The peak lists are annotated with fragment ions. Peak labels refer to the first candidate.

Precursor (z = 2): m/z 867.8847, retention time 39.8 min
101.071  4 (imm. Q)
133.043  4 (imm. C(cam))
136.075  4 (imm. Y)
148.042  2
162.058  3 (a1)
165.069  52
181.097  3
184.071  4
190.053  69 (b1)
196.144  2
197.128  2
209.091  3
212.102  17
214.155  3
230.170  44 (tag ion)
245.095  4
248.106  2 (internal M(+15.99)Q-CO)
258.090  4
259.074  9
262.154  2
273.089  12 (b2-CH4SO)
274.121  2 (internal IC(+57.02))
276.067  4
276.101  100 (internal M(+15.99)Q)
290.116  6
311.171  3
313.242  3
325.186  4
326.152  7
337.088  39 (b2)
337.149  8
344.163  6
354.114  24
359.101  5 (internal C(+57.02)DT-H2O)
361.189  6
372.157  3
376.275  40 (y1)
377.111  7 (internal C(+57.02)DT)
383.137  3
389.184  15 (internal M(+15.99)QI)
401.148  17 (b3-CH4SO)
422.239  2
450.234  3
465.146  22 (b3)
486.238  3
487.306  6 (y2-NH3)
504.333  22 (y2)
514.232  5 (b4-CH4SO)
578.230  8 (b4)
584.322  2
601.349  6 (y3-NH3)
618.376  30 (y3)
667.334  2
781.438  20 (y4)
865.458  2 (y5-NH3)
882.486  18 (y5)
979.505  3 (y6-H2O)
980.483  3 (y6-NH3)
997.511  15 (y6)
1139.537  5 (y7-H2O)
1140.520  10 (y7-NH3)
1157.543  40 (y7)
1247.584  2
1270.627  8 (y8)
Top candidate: (+42.01)-M(+15.99)M(+15.99)QIC(+57.02)DTYNQK(+229.16), 0.99
Monoisotopic mass: 1733.7626 Da
Share of listed intensity explained: 75%
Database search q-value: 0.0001
Precursor neutral mass: 1733.755 Da
Residues whose order the peaks leave open: none

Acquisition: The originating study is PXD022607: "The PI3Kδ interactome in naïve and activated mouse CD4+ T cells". Material from Mus musculus was analysed. The sample: material: CD4+ T cell blasts; extract: streptavidin affinity purification; mixed: p110δ-AviTag vs control pull-down, unstimulated vs TCR-stimulated. Proteins were subjected to digestion with trypsin. Instrument: Q Exactive Plus; fragmentation: HCD.